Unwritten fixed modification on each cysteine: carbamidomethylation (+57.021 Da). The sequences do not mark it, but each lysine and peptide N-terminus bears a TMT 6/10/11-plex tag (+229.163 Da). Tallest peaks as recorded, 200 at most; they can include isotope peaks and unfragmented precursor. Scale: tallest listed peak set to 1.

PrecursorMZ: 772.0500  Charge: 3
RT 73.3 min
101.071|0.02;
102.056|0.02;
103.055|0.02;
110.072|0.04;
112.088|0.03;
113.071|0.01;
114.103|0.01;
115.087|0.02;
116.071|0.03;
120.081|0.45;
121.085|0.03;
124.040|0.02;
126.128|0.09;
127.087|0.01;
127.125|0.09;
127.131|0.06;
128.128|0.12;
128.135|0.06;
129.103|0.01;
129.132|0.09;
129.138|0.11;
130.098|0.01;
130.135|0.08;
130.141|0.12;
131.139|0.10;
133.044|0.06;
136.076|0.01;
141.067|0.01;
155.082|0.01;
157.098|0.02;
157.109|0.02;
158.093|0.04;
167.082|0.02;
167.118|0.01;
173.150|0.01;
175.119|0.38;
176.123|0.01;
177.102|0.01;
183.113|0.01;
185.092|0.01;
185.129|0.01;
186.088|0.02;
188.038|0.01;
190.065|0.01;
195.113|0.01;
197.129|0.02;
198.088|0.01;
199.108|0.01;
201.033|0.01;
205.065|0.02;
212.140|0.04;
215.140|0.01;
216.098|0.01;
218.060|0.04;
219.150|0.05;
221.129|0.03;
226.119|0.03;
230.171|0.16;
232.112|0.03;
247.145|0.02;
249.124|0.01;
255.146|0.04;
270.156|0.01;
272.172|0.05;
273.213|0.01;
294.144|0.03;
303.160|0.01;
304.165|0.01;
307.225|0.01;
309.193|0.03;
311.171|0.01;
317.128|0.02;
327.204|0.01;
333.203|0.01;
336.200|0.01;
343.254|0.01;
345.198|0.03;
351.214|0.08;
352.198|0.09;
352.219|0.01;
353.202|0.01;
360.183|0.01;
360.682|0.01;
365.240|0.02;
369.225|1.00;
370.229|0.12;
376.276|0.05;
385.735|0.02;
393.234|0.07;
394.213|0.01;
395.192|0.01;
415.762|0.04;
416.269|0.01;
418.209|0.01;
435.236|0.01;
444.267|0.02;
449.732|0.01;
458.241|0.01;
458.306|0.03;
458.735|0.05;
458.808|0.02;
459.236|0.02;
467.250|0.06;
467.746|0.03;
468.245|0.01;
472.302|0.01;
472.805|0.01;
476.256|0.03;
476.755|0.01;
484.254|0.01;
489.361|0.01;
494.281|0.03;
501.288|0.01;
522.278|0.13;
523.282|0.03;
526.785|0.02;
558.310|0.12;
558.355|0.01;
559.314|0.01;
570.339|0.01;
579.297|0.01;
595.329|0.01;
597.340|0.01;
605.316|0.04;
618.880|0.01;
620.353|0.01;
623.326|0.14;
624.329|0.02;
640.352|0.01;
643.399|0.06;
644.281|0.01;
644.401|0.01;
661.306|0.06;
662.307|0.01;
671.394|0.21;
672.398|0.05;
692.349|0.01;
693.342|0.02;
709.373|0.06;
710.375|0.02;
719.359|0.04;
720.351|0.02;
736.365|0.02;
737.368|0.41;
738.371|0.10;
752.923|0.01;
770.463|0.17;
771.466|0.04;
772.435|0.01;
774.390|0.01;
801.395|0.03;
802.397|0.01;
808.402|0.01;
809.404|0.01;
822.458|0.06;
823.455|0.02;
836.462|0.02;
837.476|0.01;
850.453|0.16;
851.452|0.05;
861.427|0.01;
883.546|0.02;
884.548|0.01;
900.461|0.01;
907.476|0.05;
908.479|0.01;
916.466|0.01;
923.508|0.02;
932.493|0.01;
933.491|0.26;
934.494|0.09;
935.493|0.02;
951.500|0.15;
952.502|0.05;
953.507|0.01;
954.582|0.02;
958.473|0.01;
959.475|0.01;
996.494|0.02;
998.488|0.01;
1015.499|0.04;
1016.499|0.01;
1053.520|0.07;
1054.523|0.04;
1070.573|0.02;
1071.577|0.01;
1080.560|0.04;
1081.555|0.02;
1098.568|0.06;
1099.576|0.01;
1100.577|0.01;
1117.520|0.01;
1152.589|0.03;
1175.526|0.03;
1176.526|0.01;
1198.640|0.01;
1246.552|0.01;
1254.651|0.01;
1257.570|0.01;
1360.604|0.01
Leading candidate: YETNLTFVGCVGM(ox)LDPPR - strong, 90%
Chemical formula: C99[13C]4H161N24[15N]O31S2
Error: -2.4 ppm
Explained intensity: 74%
Bonds covered: 16 of 17
Precursor neutral mass: 2313.128 Da
Fragment matches: immonium E (102.056), immonium R-17 (112.088), immonium F (120.081), immonium F isotope (121.085), reporter ion (126.128), reporter ion (127.125), reporter ion (127.131), reporter ion (128.128), reporter ion (128.135), int. VG-28 (129.103), reporter ion (129.132), reporter ion (129.138), reporter ion (130.135), reporter ion (130.141), reporter ion (131.139), immonium C(cam) (133.044), immonium Y (136.076), int. VG (157.098), y1-18 (157.109), y1-17 (158.093), int. PP-28 (167.118), y1 (175.119), y1 isotope (176.123), int. GC-28 (190.065), int. PP (195.113), int. LT-18 (197.129), int. TN-18 (198.088), int. GM(ox) (205.065), int. LT (215.140), int. TN (216.098), int. GC (218.060), int. FV-28 (219.150), int. TF-28 (221.129), whole tag (230.171), int. FV (247.145), int. TF (249.124), y2-17 (255.146), y2 (272.172), int. FVG (304.165), int. VGC (317.128), y3-18 (351.214), y3-17 (352.198), y3-18 isotope (352.219), y3-17 isotope (353.202), a1 (365.240), y3 (369.225), y3 isotope (370.229), b1 (393.234), y4 (484.254), a2 (494.281), b2 (522.278), b2 isotope (523.282), a3 (595.329), y5 (597.340), b3-18 (605.316), b3 (623.326), b3 isotope (624.329), a4 (709.373), a4 isotope (710.375), b4-18 (719.359), b4 (737.368), b4 isotope (738.371), y7 (801.395), y7 isotope (802.397), a5 (822.458), a5 isotope (823.455), y8-64 (836.462), b5 (850.453), b5 isotope (851.452), y8 (900.461), a6 (923.508), b6-18 (933.491), b6-18 isotope (934.494), b6-18 2nd isotope (935.493), b6 (951.500), b6 isotope (952.502), b6 2nd isotope (953.507), y9-64 (996.494), y10-64 (1053.520), y10-64 isotope (1054.523), a7 (1070.573), a7 isotope (1071.577), b7-18 (1080.560), b7-18 isotope (1081.555), b7 (1098.568), b7 isotope (1099.576), b7 2nd isotope (1100.577), y10 (1117.520), y11-64 (1152.589), b9 (1254.651)

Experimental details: Species: Mus musculus. Proteins were cut into peptides with trypsin. The peptides were measured on Q Exactive HF.